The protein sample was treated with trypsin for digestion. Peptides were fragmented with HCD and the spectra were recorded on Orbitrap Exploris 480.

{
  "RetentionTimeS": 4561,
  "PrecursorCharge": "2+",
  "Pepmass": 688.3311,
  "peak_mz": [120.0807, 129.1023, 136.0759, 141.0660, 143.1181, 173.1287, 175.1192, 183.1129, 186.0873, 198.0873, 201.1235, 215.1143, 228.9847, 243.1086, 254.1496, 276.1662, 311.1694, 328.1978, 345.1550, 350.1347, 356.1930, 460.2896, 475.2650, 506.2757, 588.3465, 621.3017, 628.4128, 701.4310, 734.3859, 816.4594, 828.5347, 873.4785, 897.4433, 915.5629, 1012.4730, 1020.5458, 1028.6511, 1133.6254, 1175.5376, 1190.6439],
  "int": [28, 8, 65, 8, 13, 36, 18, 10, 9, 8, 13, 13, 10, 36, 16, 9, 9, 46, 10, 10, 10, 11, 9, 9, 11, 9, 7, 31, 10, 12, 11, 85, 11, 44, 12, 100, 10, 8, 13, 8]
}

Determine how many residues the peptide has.
The peptide has 11 residues.

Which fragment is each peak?
175.1192 (y1); 506.2757 (y4); 621.3017 (y5); 734.3859 (y6); 897.4433 (y7); 1012.4730 (y8); 1175.5376 (y9); 201.1235 (b2); 183.1129 (b2-H2O); 173.1287 (a2); 136.0759 (Y immonium)

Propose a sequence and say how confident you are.
1. SLYDYLDSIMR	99%

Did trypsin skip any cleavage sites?
The peptide contains none.

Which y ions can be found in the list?
y1, y4, y5, y6, y7, y8 and y9.

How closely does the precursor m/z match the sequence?
Error in ppm: -0.9 (calculated m/z 688.3318).

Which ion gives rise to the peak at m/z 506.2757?
You are looking at y4 at m/z 506.2757, which corresponds to the last 4 residues (SIMR), charge 1+.